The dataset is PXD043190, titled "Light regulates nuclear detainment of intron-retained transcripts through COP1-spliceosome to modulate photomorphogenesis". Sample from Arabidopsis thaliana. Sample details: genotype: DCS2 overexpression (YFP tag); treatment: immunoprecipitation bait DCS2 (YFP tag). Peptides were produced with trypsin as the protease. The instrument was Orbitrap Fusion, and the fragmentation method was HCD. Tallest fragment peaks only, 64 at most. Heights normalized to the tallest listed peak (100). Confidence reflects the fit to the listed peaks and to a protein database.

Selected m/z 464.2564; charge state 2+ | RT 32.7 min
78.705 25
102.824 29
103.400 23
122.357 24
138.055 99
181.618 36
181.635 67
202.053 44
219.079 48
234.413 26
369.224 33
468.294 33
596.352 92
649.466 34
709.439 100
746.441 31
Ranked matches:
1. AM[Oxidation]LGAVPPR [0.99]
Error: -2.7 ppm | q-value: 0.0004 | Measured neutral mass: 926.498 Da | Specificity: one end was not made by the enzyme | Stretches of unproven order: A1-M2, G4-A5, P7-R9
Annotated peaks:
709.439  y7
596.352  y6
219.079  b2
468.294  y4
369.224  y3